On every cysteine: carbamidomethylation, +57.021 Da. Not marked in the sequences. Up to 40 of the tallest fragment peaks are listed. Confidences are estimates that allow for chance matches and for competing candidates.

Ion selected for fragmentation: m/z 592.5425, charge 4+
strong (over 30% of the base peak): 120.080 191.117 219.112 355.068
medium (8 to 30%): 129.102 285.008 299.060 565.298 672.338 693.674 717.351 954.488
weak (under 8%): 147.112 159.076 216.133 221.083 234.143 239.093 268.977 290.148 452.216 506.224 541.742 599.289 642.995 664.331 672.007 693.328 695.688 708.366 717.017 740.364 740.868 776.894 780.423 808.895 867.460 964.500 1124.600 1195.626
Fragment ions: {"immonium F": 120.080, "y1-H2O": 129.102, "y1": 147.112, "internal-AS": 159.076, "a2": 191.117, "y2-H2O": 216.133, "b2": 219.112, "y2": 234.143, "b3": 290.148, "y4": 452.216, "y5": 565.298, "y19³⁺": 664.331, "y14-CH4SO²⁺": 708.366, "y21³⁺": 717.017, "y21³⁺ M+1": 717.351, "y14²⁺": 740.364, "y14²⁺ M+1": 740.868, "y15-CH4SO²⁺": 776.894, "y7": 780.423, "y15²⁺": 808.895, "y8": 867.460, "y9": 954.488, "y11": 1124.600, "y12": 1195.626}
Best match: FAASGGFLHHM[+15.9949]AGLSSSKLSMSK (0.99)
PTMs: oxidation on M11
Molecular formula: C103H163N29O31S2
Calculated mass: 2366.1511 Da
Bonds covered: 14 of 22
Residues whose order the peaks leave open: F1-A2, G5-L8, H10-M11, G13-L14, S17-K18, S20-M21

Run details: Material from Homo sapiens was analysed. The sample was digested using trypsin. Fragmentation used: HCD.